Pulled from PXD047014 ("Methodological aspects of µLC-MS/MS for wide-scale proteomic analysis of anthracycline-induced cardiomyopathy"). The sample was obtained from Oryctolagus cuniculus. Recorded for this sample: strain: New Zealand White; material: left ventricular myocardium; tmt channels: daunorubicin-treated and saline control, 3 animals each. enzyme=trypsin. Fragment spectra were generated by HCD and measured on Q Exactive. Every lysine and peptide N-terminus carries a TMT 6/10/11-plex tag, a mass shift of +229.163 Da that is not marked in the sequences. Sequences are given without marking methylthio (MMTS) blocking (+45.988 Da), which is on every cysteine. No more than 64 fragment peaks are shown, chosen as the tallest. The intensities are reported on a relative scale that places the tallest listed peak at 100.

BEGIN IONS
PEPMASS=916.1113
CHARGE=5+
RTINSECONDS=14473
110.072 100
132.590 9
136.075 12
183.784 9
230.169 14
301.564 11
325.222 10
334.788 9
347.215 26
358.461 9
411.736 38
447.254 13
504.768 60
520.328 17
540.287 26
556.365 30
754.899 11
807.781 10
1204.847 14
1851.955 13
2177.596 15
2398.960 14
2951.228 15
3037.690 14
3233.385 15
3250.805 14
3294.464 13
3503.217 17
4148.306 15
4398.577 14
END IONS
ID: AIAAHEADAVTLDAGLVHEAGLTPNNLKPVVAEFYGSK
How sure: 60%
Peaks accounted for:
- 110.072: imm H
- 136.075: imm Y
- 230.169: intact tag
- 347.215: b5++
- 411.736: b6++
- 447.254: b7++
- 504.768: b8++
- 520.328: y3
- 540.287: b9++
- 556.365: b4